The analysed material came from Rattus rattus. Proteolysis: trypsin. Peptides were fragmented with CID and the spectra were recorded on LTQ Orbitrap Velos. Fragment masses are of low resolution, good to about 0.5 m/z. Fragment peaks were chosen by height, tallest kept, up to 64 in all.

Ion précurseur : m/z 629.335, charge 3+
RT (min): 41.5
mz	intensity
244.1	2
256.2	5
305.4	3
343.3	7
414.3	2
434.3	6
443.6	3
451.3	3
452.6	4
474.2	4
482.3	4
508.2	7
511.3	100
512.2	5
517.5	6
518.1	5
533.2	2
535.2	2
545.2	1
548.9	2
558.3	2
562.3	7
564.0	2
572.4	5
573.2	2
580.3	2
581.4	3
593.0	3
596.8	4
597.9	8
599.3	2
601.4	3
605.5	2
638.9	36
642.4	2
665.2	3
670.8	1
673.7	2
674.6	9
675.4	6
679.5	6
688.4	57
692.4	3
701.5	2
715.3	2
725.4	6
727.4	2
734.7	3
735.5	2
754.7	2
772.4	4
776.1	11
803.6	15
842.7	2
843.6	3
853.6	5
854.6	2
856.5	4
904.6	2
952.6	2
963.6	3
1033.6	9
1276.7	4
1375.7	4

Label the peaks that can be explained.
256.2 = y5 2+, 343.3 = y3, 414.3 = y4, 434.3 = b1, 511.3 = y5, 512.2 = y5 M+1, 562.3 = b2, 572.4 = b7-H2O 2+, 581.4 = b7 2+, 638.9 = b8 2+, 675.4 = b3, 679.5 = b9-H2O 2+, 688.4 = b9 2+, 725.4 = y7, 772.4 = b11 2+, 803.6 = b4, 856.5 = b13 2+, 904.6 = b5, 1033.6 = b6, 1276.7 = b8, 1375.7 = b9

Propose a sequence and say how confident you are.
[iTRAQ8plex]-EQLQTEQDVPAPAR [99%]

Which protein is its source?
E3 ubiquitin-protein ligase RNF170 (Rnf170, A6IVZ0, Rattus norvegicus), residues 93 to 106; number of other genes with the same peptide: 1.

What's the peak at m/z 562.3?
That's b2 at m/z 562.3, in other words the first 2 residues (EQ), charge 1+.

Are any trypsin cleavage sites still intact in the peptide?
No missed sites.